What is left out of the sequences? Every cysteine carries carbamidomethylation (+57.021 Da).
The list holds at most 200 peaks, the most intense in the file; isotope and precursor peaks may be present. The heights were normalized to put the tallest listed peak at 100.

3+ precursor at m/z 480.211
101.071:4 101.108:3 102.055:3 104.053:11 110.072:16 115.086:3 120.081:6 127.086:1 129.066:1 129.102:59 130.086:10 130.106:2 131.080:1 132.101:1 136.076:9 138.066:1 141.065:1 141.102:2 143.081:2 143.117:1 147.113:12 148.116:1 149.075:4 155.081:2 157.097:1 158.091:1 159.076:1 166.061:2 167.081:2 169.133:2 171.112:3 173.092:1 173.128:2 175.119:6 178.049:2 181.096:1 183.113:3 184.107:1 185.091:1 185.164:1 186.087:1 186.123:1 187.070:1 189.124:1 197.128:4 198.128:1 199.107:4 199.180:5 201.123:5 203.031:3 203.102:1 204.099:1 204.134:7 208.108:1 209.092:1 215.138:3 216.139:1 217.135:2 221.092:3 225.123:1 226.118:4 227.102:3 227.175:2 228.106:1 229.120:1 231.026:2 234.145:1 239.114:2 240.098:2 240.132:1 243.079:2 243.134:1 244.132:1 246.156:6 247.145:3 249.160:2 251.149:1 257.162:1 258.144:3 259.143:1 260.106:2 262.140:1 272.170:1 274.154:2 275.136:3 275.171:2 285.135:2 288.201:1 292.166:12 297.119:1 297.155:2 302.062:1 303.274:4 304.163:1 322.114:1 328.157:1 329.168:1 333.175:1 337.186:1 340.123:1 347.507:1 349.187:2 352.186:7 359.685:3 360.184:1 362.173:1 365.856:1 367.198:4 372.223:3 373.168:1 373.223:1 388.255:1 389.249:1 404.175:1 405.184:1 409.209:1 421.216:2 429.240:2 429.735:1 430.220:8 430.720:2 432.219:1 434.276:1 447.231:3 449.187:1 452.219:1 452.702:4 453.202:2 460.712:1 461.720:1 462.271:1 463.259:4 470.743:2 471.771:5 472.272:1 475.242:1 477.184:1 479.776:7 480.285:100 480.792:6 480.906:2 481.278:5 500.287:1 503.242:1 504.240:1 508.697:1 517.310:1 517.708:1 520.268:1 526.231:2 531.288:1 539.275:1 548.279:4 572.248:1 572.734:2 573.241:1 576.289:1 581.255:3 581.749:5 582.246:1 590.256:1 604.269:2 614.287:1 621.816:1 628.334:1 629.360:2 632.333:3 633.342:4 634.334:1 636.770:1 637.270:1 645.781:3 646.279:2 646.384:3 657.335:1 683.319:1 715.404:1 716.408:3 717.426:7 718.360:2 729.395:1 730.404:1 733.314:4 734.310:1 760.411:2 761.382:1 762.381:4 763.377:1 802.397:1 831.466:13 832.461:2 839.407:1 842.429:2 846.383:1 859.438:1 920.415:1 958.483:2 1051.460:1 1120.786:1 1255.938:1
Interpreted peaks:
- y1, 147.113
- y2, 262.140
- y5, 718.360
- y5++, 359.685
- y7, 920.415
- y7++, 460.712
- y8, 1051.460
- y8++, 526.231
- y9++, 590.256
- b2, 260.106
- y1-H2O, 129.102
- y1-NH3, 130.086
- y2-H2O, 244.132
- y3-H2O++, 204.099
- y9-H2O++, 581.255
- y9-NH3++, 581.749
- y10-NH3++, 645.781
- b2-NH3, 243.079
- internal SDH-H2O, 322.114
- internal SDH, 340.123
- imm Q, 101.071
- imm K, 101.108
- imm M, 104.053
- imm H, 110.072
- imm Y, 136.076
- y1-H2O iso1, 130.106
- y1 iso1, 148.116
- y5++ iso1, 360.184
- y9-NH3++ iso1, 582.246
- y10-NH3++ iso1, 646.279
Shortlist:
1. MQQMSDHRYDK, 50%
2. something unlisted, 50%

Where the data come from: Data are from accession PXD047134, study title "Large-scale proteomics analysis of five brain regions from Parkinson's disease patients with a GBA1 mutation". Species: Homo sapiens. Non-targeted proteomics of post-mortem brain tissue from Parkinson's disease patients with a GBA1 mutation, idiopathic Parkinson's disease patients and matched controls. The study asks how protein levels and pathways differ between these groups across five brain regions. The protease used was trypsin. Instrument: Q Exactive HF, HCD.